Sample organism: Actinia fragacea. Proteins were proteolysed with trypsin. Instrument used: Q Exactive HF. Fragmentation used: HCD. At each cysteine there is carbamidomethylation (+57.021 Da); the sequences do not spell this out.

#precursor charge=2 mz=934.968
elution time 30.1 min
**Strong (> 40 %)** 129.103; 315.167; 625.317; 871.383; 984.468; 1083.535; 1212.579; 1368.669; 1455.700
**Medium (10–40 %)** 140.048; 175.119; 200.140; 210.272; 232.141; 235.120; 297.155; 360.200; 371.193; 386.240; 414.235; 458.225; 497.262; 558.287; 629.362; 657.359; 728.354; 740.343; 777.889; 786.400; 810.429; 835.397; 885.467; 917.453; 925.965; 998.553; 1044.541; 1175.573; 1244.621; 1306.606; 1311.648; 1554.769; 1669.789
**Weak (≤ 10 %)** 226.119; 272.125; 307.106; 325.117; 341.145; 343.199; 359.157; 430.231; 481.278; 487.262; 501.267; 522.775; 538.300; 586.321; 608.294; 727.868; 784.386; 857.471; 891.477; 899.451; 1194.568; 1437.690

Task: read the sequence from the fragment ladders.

The precursor, m/z 934.968 with charge state 2+, has neutral mass 1867.921 Da.

y ladder, read from the C-terminal end, beginning with water plus a proton (19.018):
y1 175.119: +156.101 = R
y2 232.141: +57.022 = G
y3 360.200: +128.059 = Q
y4 497.262: +137.062 = H
y5 625.317: +128.055 = Q
y6 740.343: +115.026 = D
y7 871.383: +131.040 = M
y8 984.468: +113.085 = L/I
y9 1083.535: +99.067 = V
y10 1212.579: +129.044 = E
y11 1311.648: +99.069 = V
y12 1368.669: +57.021 = G
y13 1455.700: +87.031 = S
y14 1554.769: +99.069 = V
y15 1669.789: +115.020 = D
Spacing between the final y ion and MH+: 199.14 = a gap (could be A + K, in either order)

Start at 1.007 (a proton) and follow the b series from the N-terminus:
b2 200.140: +199.133 = a gap (could be A + K, in either order)
b3 315.167: +115.027 = D
b4 414.235: +99.068 = V
b5 501.267: +87.032 = S
b6 558.287: +57.020 = G
b7 657.359: +99.072 = V
b8 786.400: +129.041 = E
b9 885.467: +99.067 = V
b10 998.553: +113.086 = L/I
b12 1244.621: +246.068 = a gap (could be D + M, in either order)

Together the steps give <gap 199.133>DVSGVEVLMDQHQGR, with each open stretch written as its mass. Any L could be I.

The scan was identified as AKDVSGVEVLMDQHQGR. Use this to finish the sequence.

AK weighs 199.132, for the gap of 199.133.
Total: 1867.921 Da calculated, 1867.921 Da from the precursor.

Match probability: 0.99
Peaks accounted for:
y1	175.119
y2	232.141
y3	360.200
y4	497.262
y5	625.317
y6	740.343
y7	871.383
y8	984.468
y9	1083.535
y10	1212.579
y11	1311.648
y12	1368.669
y13	1455.700
y13^2	728.354
y14	1554.769
y14^2	777.889
y15	1669.789
y15^2	835.397
y16^2	899.451
b2	200.140
b3	315.167
b4	414.235
b5	501.267
b6	558.287
b7	657.359
b8	786.400
b9	885.467
b10	998.553
b12	1244.621
y5-NH3	608.294
y10-H2O	1194.568
y13-H2O	1437.690
b3-H2O	297.155
a4	386.240
a7	629.362
a9	857.471
parent-H2O^2	925.965
internal-KDV	343.199
internal-DVSG	359.157
internal-KDVS	430.231